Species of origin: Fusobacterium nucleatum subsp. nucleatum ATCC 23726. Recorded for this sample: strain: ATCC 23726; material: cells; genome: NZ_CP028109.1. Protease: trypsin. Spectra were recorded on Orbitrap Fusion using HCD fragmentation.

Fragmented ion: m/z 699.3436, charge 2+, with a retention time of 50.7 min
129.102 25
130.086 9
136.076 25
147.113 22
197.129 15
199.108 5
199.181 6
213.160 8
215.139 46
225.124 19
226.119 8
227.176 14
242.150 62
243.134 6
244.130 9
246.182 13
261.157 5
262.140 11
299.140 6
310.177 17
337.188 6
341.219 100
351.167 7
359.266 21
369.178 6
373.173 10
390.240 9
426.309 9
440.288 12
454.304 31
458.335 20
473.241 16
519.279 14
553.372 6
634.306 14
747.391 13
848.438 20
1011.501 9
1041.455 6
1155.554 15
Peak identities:
- 215.139: a2+
- 129.102: y1-H2O+
- 136.076: imm(Y)
- 147.113: y1+
- 848.438: y7+
- 225.124: b2-H2O+
- 1155.554: y10+
- 634.306: y5+
- 519.279: y4+
- 747.391: y6+
- 262.140: y2+
- 373.173: y3-H2O+
- 1011.501: y8+
- 244.130: y2-H2O+
- 130.086: y1-NH3+
- 369.178: b4-H2O+
- 243.134: b2+
Call: ELGSYTLDKEDK (high, 99%)
Mods: none | Molecular formula: C60H96N14O24 | Monoisotopic mass: 1396.6722 Da | Precursor mass error: +0.3 ppm | Intensity explained: 41% | Bond coverage: 8 of 11 | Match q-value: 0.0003 | Organism: Fusobacterium nucleatum | Precursor neutral mass: 1396.673 Da | Stretches of unproven order: E1-L2, G3-S4, K9-E10